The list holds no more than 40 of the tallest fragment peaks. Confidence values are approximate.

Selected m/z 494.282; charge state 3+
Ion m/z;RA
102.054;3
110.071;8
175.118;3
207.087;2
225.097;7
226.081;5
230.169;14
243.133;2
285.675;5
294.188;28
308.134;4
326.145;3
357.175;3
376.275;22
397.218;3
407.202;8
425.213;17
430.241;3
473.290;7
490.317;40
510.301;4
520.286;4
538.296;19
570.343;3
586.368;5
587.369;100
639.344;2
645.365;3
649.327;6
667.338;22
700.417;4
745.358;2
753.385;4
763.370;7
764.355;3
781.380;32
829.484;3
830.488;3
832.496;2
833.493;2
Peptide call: HSTVLENLPNK[TMT6plex] (very strong, 99%)
Formula: C62[13C]4H110N17[15N]O20
Explained intensity: 92%
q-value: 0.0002
From protein: Serotransferrin (TF, A0ABI7XZV6)
Position in protein: 231-241
Taxon: Felis catus
Residues whose order the peaks leave open: H1-S2
Interpreted peaks: imm. E at 102.054; imm. H at 110.071; b2-H2O at 207.087; b2 at 225.097; tag ion at 230.169; int(LE) at 243.133; y3-NH3²⁺ at 285.675; y3²⁺ at 294.188; b3-H2O at 308.134; b3 at 326.145; int(LEN) at 357.175; y1 at 376.275; a4 at 397.218; b4-H2O at 407.202; b4 at 425.213; y2-NH3 at 473.290; y2 at 490.317; a5 at 510.301; b5-H2O at 520.286; b5 at 538.296; y3-NH3 at 570.343; y3 at 587.369; a6 at 639.344; b6-H2O at 649.327; b6 at 667.338; a7 at 753.385; b7-H2O at 763.370; b7-NH3 at 764.355; b7 at 781.380

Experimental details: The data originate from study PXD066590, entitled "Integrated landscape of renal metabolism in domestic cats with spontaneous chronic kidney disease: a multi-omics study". Taxon: Felis catus. Conditions of this sample: material: kidney cortex. For digestion, trypsin was used. Note that the instrument was Orbitrap Fusion Lumos.